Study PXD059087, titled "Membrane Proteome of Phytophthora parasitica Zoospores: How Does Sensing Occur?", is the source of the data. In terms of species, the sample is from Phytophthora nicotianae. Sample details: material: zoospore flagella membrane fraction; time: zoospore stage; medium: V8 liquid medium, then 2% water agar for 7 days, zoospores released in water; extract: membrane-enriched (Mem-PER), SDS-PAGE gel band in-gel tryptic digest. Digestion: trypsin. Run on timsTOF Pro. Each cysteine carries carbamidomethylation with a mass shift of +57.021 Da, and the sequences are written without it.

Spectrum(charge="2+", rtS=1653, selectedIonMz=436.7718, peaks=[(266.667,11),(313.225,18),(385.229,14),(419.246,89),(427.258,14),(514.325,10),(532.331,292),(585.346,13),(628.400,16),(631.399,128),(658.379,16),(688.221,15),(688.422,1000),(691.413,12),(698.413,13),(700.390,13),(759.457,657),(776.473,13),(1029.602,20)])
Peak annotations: 419.246 y3 +MLR | 532.331 y4 +I | 266.667 y4²⁺ | 631.399 y5 +V | 688.422 y6 +G | 759.457 y7 +A | 585.346 b6
Putative IDs:
  LAGVIMLR (confident, 99%)
Modified residues: none
Theoretical neutral mass: 871.5313 Da
Mass error: -2.6 ppm
Bond coverage: 6 of 7
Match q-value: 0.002
Order not shown by the fragments: L7-R8